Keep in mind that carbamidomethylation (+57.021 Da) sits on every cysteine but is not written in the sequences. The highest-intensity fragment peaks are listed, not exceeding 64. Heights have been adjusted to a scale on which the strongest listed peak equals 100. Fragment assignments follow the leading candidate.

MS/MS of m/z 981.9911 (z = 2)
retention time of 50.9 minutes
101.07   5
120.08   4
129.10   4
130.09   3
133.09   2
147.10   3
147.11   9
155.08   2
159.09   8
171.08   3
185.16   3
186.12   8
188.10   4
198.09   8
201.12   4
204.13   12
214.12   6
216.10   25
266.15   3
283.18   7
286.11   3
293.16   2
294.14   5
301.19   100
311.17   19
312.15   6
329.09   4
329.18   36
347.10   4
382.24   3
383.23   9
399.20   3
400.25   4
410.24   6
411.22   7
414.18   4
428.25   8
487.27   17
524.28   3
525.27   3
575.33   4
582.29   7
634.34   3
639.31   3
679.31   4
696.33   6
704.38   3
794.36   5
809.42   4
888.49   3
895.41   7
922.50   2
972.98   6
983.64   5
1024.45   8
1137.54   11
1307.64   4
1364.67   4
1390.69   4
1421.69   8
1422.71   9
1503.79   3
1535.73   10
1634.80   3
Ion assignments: 101.07 (a1); 120.08 (F immonium); 129.10 (y1-H2O); 130.09 (y1-NH3); 147.11 (y1); 155.08 (internal PG); 159.09 (W immonium); 186.12 (y2-H2O); 188.10 (a2); 198.09 (b2-H2O); 201.12 (internal SL); 204.13 (y2); 214.12 (internal VN); 216.10 (b2); 283.18 (y3-H2O); 286.11 (internal NGGG); 301.19 (y3); 311.17 (b3-H2O); 312.15 (b3-NH3); 329.18 (b3); 400.25 (a4); 410.24 (b4-H2O); 411.22 (b4-NH3); 428.25 (b4); 487.27 (y4); 524.28 (b5-H2O); 525.27 (b5-NH3); 582.29 (b6-NH3); 634.34 (y5); 639.31 (b7-NH3); 696.33 (b8-NH3); 794.36 (y6); 809.42 (b9-NH3); 895.41 (y7); 922.50 (b10-NH3); 972.98 (prec-H2O++); 1024.45 (y8); 1137.54 (y9); 1307.64 (y11); 1364.67 (y12); 1421.69 (y13); 1535.73 (y14); 1634.80 (y15)
Best candidate: QSLVNGGGIIETCFWPGK
Probability correct: 0.99
Mods: only the fixed ones | Share of listed intensity explained: 83% | Bonds covered: 15 of 17 | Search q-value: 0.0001 | Observed mass: 1961.968 Da | Order not shown by the fragments: Q1-S2, G8-I9

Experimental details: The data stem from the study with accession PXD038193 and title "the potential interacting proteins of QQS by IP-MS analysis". Source organism: Arabidopsis thaliana. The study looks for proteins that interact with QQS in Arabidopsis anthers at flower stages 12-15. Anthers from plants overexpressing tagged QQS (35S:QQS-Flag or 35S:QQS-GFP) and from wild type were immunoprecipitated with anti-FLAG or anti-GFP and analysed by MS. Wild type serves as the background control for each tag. Recorded for this sample: material: anthers; time: flower stage 12-15; genotype: QQS overexpression (35S:QQS-GFP); extract: anti-GFP immunoprecipitation. The sample was digested using trypsin. Fragmentation: HCD; instrument: LTQ.